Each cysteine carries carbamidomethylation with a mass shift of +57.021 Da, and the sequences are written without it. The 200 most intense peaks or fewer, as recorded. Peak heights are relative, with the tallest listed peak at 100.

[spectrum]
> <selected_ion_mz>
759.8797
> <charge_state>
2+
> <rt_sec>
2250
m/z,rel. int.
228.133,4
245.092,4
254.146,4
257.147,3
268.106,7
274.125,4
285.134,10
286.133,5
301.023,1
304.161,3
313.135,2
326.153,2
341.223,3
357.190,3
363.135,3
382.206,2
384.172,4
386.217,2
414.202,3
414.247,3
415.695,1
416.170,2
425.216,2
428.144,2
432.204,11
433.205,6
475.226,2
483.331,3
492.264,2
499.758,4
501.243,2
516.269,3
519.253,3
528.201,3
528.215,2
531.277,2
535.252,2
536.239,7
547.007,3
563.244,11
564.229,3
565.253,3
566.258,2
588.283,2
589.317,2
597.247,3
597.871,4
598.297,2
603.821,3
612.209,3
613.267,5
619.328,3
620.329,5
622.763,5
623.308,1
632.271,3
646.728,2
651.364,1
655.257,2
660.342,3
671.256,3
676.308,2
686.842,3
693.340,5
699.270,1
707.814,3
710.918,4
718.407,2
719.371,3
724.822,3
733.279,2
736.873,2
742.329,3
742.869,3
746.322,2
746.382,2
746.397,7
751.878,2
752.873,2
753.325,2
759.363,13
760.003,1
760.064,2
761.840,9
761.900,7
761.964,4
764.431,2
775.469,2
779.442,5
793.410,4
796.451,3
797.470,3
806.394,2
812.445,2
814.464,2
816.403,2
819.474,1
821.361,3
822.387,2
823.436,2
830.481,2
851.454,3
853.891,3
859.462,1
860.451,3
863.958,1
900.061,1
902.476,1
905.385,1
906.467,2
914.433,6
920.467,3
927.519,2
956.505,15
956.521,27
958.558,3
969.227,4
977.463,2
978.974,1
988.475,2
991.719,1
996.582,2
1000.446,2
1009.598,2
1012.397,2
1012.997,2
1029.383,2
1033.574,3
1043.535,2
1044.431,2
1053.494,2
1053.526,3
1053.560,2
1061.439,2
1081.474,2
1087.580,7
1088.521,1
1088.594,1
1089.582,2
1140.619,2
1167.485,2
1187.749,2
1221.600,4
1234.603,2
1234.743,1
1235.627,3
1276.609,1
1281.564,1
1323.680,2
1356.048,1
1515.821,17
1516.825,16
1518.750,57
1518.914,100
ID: FHFMPLSGAGEGLR (confidence 90%)
Elemental formula: C69H103N19O18S
Share of listed intensity explained: 19%
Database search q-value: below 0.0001
Source protein: NADH-ubiquinone oxidoreductase (CCNA_03538, A0A0H3CF78)
Residues: 164-177
Species: Caulobacter vibrioides
Observed mass: 1517.745 Da
Order not shown by the fragments: F1-H2, S7-A9, G10-R14
Peak assignments:
  746.38 y8
  859.46 y9
  956.52 y10
  285.13 b2
  432.20 b3
  563.24 b4
  988.48 b9
  535.25 a4
  1518.75 parent
  433.21 b3 isotope

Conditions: Source species: Caulobacter vibrioides NA1000. Sample details: strain: NA1000; material: whole cells. The protease used was trypsin. Which instrument? timsTOF Pro.